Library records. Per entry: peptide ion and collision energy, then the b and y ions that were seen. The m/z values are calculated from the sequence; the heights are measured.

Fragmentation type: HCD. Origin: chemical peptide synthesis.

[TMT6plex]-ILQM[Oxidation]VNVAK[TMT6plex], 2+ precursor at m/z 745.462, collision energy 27
• 1147.671	250 y8
• 1114.649	125 b8
• 1043.612	125 b7
• 1034.587	187 y7
• 944.544	62 b6
• 906.528	187 y6
• 830.501	250 b5
• 759.493	312 y5
• 731.432	187 b4
• 660.424	437 y4
• 584.397	437 b3
• 546.381	125 y3
• 456.338	562 b2
• 447.313	562 y2
• 376.276	562 y1
• 343.254	999 b1

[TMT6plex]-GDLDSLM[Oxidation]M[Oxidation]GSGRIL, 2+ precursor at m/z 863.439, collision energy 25
• 1324.660	174 y12
• 1096.549	565 y10
• 977.481	43 b7
• 830.446	87 b6
• 797.892	217 b13++
• 741.350	174 b12++
• 717.362	43 b5
• 630.330	999 b4
• 602.362	43 y6
• 515.303	87 b3
• 402.219	478 b2
• 287.192	43 b1

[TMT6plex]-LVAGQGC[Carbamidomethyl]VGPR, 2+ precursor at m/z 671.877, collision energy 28
• 1071.582	120 b9
• 1014.560	170 b8
• 1000.499	529 y10
• 915.492	150 b7
• 901.431	480 y9
• 830.394	320 y8
• 773.372	60 y7
• 755.461	80 b6
• 698.440	120 b5
• 645.314	130 y6
• 588.292	10 y5
• 570.381	70 b4
• 513.360	360 b3
• 442.323	679 b2
• 428.262	60 y4
• 343.254	999 b1
• 329.193	110 y3
• 272.172	50 y2
• 175.119	80 y1

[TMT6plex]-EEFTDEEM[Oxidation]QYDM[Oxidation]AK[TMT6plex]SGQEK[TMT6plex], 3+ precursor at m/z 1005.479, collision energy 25
• 1662.668	190 b11
• 1384.578	40 b9
• 1328.612	80 y18++
• 1320.080	170 b18++
• 1264.090	150 y17++
• 1256.519	60 b8
• 1255.559	80 b17++
• 1190.556	80 y16++
• 1163.019	60 b15++
• 1134.688	40 y6
• 1119.503	140 b14++
• 1109.484	120 b7
• 1082.519	509 y14++
• 1017.997	150 y13++
• 980.441	110 b6
• 953.476	150 y12++
• 879.958	70 y11++
• 851.398	490 b5
• 815.929	40 y10++
• 777.430	190 y5
• 736.371	40 b4
• 734.398	80 y9++
• 690.398	110 y4
• 676.884	999 y8++
• 635.324	70 b3
• 633.377	30 y3
• 603.366	50 y7++
• 567.848	90 y6++
• 505.318	50 y2
• 488.255	140 b2
• 376.276	200 y1
• 359.213	90 b1

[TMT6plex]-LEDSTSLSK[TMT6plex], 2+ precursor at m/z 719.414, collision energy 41
• 1095.573	110 y8
• 1062.552	80 b8
• 975.520	100 b7
• 966.531	130 y7
• 862.436	300 b6
• 851.504	310 y6
• 775.404	200 b5
• 764.472	110 y5
• 674.356	200 b4
• 663.424	220 y4
• 587.324	999 b3
• 576.392	200 y3
• 472.297	350 b2
• 463.308	559 y2
• 376.276	450 y1
• 343.254	450 b1

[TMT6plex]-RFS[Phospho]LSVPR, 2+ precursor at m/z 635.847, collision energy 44
• 571.356	220 y5
• 533.340	80 b2
• 458.272	200 y4
• 386.271	549 b1
• 371.240	130 y3
• 272.172	899 y2
• 175.119	999 y1

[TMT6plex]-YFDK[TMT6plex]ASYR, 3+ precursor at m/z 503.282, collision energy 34
• 667.363	539 b7++
• 655.329	529 b3
• 585.832	839 b6++
• 558.306	320 y7++
• 542.316	450 b5++
• 540.302	70 b2
• 506.797	400 b4++
• 496.251	50 y4
• 484.772	80 y6++
• 427.258	999 y5++
• 425.214	40 y3
• 393.234	120 b1
• 338.182	40 y2
• 175.119	599 y1

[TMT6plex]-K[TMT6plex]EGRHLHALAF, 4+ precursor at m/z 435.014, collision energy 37
• 694.420	60 b8++
• 658.901	120 b7++
• 590.372	80 b6++
• 533.830	50 b5++
• 524.656	20 b10+++
• 500.977	100 b9+++
• 465.300	50 b4++
• 463.282	509 b8+++
• 439.603	999 b7+++
• 393.917	70 b6+++
• 358.739	30 b2++
• 356.222	40 b5+++
• 237.123	80 y2
• 166.086	360 y1

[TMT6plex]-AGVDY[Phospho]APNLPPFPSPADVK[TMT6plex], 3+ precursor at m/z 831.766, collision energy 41
• 1210.571	70 b9
• 1186.667	130 y9
• 1097.487	440 b8
• 1089.614	110 y8
• 942.546	699 y7
• 886.391	749 b6
• 845.493	230 y6
• 815.354	599 b5
• 758.461	629 y5
• 661.408	250 y4
• 642.363	500 y10++
• 590.371	350 y3
• 572.324	999 b4
• 475.344	739 y2
• 471.777	130 y7++
• 457.297	260 b3
• 379.734	340 y5++
• 376.276	879 y1
• 358.229	220 b2
• 301.207	220 b1
• 120.081	679 immonium F

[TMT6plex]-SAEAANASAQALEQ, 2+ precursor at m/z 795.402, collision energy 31
• 1443.728	65 b13
• 1314.685	304 b12
• 1201.601	652 b11
• 1130.564	652 b10
• 1002.485	673 y10
• 931.468	695 b8
• 844.436	999 b7
• 773.399	825 b6
• 659.356	695 b5
• 588.319	565 b4
• 517.282	304 b3
• 460.240	130 y4
• 389.203	152 y3
• 388.239	87 b2
• 317.202	22 b1
• 276.119	369 y2
• 147.076	739 y1

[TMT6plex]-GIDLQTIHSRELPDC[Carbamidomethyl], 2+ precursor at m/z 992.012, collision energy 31
• 1468.721	100 y12
• 1227.579	70 y10
• 1126.531	40 y9
• 1107.636	70 b8
• 1013.447	90 y8
• 970.577	70 b7
• 902.991	999 b14++
• 876.388	60 y7
• 857.493	80 b6
• 845.478	50 b13++
• 796.952	350 b12++
• 756.445	90 b5
• 740.409	190 b11++
• 675.888	80 b10++
• 628.387	70 b4
• 515.303	519 b3
• 504.212	40 y4
• 400.276	100 b2
• 391.128	170 y3
• 287.192	40 b1
• 179.048	60 y1

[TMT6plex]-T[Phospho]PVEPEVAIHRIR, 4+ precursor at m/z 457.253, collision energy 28
• 736.348	60 b4
• 610.349	190 y10++
• 607.305	200 b3
• 581.363	10 y4
• 545.828	999 y9++
• 508.237	30 b2
• 497.301	130 y8++
• 432.780	160 y7++
• 411.184	110 b1
• 383.246	80 y6++
• 364.221	310 y9+++
• 347.727	20 y5++
• 175.119	30 y1

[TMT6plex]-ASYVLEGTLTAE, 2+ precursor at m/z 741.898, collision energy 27
• 1264.699	220 b10
• 1163.651	350 b9
• 1050.567	979 b8
• 949.519	579 b7
• 892.498	999 b6
• 763.455	909 b5
• 650.371	599 b4
• 551.303	70 b3
• 433.229	100 y4
• 320.145	220 y3
• 219.098	250 y2
• 148.060	220 y1

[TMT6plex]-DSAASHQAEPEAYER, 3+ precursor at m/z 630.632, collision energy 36
• 1126.533	10 b9
• 1092.496	280 y9
• 964.437	679 y8
• 893.400	270 y7
• 858.389	20 b14++
• 798.394	200 b6
• 773.350	10 y14++
• 764.357	999 y6
• 712.336	30 b12++
• 676.818	30 b11++
• 667.305	60 y5
• 661.335	839 b5
• 658.797	10 y11++
• 615.281	50 y10++
• 574.303	330 b4
• 563.770	230 b9++
• 538.262	210 y4
• 503.266	140 b3
• 499.249	300 b8++
• 467.225	20 y3
• 463.730	719 b7++
• 432.229	30 b2
• 399.701	300 b6++
• 382.682	50 y6++
• 345.197	40 b1
• 304.162	20 y2
• 175.119	190 y1